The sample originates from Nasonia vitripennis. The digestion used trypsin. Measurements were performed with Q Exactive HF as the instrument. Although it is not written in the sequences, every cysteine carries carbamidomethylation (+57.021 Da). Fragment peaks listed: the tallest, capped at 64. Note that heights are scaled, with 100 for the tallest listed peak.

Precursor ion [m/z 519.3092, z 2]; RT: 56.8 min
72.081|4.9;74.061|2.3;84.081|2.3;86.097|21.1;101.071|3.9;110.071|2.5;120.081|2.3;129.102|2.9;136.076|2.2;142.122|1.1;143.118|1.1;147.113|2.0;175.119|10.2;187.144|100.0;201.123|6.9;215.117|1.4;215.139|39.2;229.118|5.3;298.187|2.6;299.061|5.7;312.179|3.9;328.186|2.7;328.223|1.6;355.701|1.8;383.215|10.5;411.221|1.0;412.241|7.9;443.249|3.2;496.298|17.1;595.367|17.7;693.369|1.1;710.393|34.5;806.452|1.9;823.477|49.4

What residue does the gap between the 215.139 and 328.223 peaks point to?
The two peaks differ by 113.084; this matches leucine or isoleucine (L/I), residue mass 113.084.

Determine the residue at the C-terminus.
Arginine, i.e. R.

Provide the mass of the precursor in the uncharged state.
1036.604 Da, i.e. (m/z − 1.00728) × 2.

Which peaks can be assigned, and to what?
[(72.08, "imm(V)"), (74.06, "a1"), (86.10, "imm(L/I)"), (110.07, "imm(H)"), (175.12, "y1"), (187.14, "a2"), (201.12, "int(ID-CO)"), (215.14, "b2"), (229.12, "int(ID)"), (298.19, "y5(2+)"), (312.18, "y2"), (328.19, "int(IDV)"), (328.22, "b3"), (355.70, "y6(2+)"), (383.22, "y3"), (412.24, "y7(2+)"), (443.25, "b4"), (496.30, "y4"), (595.37, "y5"), (693.37, "y6-NH3"), (710.39, "y6"), (806.45, "y7-NH3"), (823.48, "y7")]

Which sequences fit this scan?
TIIDVLAHR, very strong, 99%

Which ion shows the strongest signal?
m/z 187.144 = a2; the first 2 residues (TI), charge 1+, minus CO.

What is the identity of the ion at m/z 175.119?
mz=175.119; ion=y1; description=the last residue (R), charge 1+

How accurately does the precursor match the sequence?
With a calculated m/z of 519.3087, the error comes to +0.9 ppm.